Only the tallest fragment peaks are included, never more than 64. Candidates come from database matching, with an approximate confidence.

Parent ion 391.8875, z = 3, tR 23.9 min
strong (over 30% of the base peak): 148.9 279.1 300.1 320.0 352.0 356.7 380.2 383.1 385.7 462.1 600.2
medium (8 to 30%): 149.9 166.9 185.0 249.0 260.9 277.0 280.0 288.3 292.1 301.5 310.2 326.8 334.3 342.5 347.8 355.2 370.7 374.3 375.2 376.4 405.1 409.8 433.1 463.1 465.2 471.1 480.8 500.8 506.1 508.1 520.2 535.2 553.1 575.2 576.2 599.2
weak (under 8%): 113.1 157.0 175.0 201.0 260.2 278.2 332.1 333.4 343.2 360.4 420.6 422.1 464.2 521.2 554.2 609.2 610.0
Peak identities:
- 375.2: y3 +EVK
- 462.1: y4 +S
- 575.2: y5 +L
- 288.3: y5^2
- 352.0: y6^2 +Q
- 409.8: y7^2 +D
- 471.1: b4
- 599.2: b5 +Q
- 300.1: b5^2
- 356.7: b6^2 +L
- 385.7: p-H2O^3
- 463.1: y4 M+1
- 576.2: y5 M+1
Best match: KVQDQLSEVK [0.90]
PTMs: none | Chemical formula: C50H88N14O18 | Mass error: +0.5 ppm | Intensity explained: 28% | Bond coverage: 5 of 9 | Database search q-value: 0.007 | Measured neutral mass: 1172.641 Da

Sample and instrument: Proteins were subjected to digestion with trypsin. Ions fragmented via CID. Fragment m/z values are accurate only to about 0.5.